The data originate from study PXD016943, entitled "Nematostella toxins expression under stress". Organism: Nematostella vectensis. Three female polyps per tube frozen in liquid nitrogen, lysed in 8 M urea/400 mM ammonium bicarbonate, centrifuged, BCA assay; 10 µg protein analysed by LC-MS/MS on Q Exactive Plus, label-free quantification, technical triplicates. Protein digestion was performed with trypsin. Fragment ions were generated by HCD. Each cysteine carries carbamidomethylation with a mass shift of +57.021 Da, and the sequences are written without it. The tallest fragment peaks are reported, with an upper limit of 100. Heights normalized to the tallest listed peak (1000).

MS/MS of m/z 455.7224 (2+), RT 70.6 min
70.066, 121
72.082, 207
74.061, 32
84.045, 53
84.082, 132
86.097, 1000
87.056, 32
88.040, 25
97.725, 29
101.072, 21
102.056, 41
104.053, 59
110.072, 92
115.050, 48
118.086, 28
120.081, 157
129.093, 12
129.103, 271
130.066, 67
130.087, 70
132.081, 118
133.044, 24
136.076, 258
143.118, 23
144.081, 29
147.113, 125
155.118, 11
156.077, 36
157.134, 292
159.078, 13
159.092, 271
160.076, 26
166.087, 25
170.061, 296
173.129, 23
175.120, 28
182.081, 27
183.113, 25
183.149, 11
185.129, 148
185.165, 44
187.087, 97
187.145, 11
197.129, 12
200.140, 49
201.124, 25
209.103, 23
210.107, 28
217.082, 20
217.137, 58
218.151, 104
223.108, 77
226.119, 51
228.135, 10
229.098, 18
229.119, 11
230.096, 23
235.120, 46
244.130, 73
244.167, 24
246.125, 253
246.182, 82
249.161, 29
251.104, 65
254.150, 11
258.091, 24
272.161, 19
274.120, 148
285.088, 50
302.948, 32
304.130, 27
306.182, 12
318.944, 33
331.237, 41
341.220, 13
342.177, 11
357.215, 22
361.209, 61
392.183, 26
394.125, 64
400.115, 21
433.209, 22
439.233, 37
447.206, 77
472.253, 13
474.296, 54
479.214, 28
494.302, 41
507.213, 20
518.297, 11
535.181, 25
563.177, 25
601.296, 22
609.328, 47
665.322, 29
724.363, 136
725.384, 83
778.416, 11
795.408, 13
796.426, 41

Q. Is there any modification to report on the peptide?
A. The answer is no.

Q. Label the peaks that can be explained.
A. {"y1 +K": 147.113, "y2 +A": 218.151, "y3 +L": 331.237, "y4 +Y": 494.302, "y5 +D": 609.328, "y6 +D": 724.363, "y1-18": 129.103, "y1-17": 130.087, "y2-18": 200.140, "y2-17": 201.124, "a2": 274.120, "prec-17^2": 447.206, "int DYL": 392.183, "int DDY": 394.125, "int DDYL": 507.213, "Imm-K-17": 84.082, "Imm-L/I": 86.097, "Imm-D": 88.040, "Imm-Y": 136.076, "Imm-W": 159.092}

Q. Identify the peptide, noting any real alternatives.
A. WDDYLAK
Match confidence: 0.99